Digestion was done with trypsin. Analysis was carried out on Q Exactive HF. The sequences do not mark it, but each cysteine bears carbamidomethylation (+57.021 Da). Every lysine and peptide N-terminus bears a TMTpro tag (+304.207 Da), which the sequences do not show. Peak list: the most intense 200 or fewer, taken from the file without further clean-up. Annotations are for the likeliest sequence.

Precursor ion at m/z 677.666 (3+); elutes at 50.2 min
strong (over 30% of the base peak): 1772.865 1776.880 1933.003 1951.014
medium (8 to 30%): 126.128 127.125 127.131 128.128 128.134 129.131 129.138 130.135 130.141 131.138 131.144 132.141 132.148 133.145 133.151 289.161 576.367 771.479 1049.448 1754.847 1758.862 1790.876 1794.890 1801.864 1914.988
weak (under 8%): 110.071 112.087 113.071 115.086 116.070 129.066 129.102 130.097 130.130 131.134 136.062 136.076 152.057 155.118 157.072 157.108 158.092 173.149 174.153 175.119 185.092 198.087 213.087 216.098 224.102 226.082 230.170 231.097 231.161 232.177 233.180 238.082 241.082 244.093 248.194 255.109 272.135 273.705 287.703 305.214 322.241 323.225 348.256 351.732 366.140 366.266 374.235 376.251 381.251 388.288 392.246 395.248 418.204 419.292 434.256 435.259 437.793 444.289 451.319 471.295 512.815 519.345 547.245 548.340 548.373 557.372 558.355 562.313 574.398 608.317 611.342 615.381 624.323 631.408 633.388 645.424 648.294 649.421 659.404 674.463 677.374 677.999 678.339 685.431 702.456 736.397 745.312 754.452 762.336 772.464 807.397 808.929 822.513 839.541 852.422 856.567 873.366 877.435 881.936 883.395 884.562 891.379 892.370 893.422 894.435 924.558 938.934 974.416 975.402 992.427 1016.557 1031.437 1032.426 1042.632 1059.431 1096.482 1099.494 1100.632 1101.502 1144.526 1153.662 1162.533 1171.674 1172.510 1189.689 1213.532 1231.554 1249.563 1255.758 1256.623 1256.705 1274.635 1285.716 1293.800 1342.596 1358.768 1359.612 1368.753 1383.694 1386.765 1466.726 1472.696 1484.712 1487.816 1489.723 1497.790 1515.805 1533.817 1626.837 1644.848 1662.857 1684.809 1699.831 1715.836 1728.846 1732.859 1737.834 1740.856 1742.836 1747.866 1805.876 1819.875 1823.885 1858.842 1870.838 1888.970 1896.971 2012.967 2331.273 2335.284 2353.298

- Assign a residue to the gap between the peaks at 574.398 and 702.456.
  The two peaks differ by 128.058; this matches glutamine (Q), residue mass 128.059.

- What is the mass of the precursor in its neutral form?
  2029.976 Da, found by subtracting 1.00728 from the m/z and multiplying the difference by 3.

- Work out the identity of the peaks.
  [(175.12, "y1"), (289.16, "y2"), (418.20, "y3"), (547.25, "y4"), (648.29, "y5"), (762.34, "y6"), (891.38, "y7"), (992.43, "y8"), (1049.45, "y9"), (1162.53, "y10"), (231.16, "b1²⁺"), (574.40, "b2"), (287.70, "b2²⁺"), (702.46, "b3"), (351.73, "b3²⁺"), (1383.69, "b9"), (807.40, "b11²⁺"), (1742.84, "b12"), (157.11, "y1-H2O"), (158.09, "y1-NH3"), (272.14, "y2-NH3"), (745.31, "y6-NH3"), (873.37, "y7-H2O"), (974.42, "y8-H2O"), (975.40, "y8-NH3"), (1031.44, "y9-H2O"), (1032.43, "y9-NH3"), (1144.53, "y10-H2O"), (1231.55, "y11-H3PO4"), (1359.61, "y12-H3PO4"), (1472.70, "y13-H3PO4"), (557.37, "b2-NH3"), (685.43, "b3-NH3"), (771.48, "b4-H3PO4"), (852.42, "b4-NH3"), (884.56, "b5-H3PO4"), (471.30, "b6-H3PO4²⁺"), (1042.63, "b7-H3PO4"), (1171.67, "b8-H3PO4"), (1285.72, "b9-H3PO4"), (1386.77, "b10-H3PO4"), (1466.73, "b10-H2O"), (1515.81, "b11-H3PO4"), (1644.85, "b12-H3PO4"), (674.46, "a3"), (112.09, "imm R-NH3"), (305.21, "intact tag"), (126.13, "reporter ion"), (127.13, "reporter ion"), (127.13, "reporter ion"), (128.13, "reporter ion"), (128.13, "reporter ion"), (129.13, "reporter ion"), (129.14, "reporter ion"), (130.13, "reporter ion"), (130.14, "reporter ion"), (130.14, "reporter ion"), (131.13, "reporter ion"), (131.14, "reporter ion"), (131.14, "reporter ion"), (132.14, "reporter ion"), (132.15, "reporter ion"), (133.15, "reporter ion"), (133.15, "reporter ion")]

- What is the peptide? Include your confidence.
  #1 RLQS[Phospho]IGTENTEENR | 0.99

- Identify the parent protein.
  Fructose-bisphosphate aldolase A (Aldoa, P05065), residues 43 to 56 (other genes whose proteins hold it: 1).

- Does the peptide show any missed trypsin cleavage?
  The sequence shows 1: after R1.

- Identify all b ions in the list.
  b1, b2, b3, b9, b11 and b12.